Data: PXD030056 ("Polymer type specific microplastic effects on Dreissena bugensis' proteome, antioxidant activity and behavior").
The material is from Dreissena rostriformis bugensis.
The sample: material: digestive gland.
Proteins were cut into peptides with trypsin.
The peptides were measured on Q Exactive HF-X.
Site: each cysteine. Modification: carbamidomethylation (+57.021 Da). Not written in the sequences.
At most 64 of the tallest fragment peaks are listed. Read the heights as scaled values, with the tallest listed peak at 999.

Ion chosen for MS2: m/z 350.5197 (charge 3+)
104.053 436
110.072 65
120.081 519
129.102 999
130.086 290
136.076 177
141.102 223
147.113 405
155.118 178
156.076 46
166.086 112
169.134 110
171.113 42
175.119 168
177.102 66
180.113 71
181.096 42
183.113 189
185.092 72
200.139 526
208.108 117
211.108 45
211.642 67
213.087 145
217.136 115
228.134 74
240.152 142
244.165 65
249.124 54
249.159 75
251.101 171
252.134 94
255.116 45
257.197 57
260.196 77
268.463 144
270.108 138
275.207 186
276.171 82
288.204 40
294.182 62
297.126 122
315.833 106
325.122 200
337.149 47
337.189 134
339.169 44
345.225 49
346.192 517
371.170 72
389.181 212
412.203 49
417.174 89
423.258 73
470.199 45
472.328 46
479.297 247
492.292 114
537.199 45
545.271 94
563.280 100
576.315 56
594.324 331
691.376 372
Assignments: {"y_1-H2O": 129.102, "a_2": 200.139, "immonium F": 120.081, "y_6²⁺": 346.192, "immonium M": 104.053, "y_1": 147.113, "y_6": 691.376, "y_5": 594.324, "y_1-NH3": 130.086, "y_4": 479.297, "y_2": 275.207, "PD internal": 213.087, "y_4²⁺": 240.152, "PDG internal": 270.108, "y_6-H2O²⁺": 337.189, "PDGFK internal": 545.271, "PDGF internal": 417.174, "FK internal": 276.171, "b_2": 228.134, "PD-CO internal": 185.092, "y_3²⁺": 211.642, "y_2-H2O": 257.197, "y_5-H2O": 576.315, "b_2-NH3": 211.108}
Call: NIMPDGFKK, probability 0.99
Monoisotopic mass: 1048.5376 Da; Mass error: -0.3 ppm; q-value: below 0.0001; Neutral mass: 1048.537 Da; Residues whose order the peaks leave open: N1-I2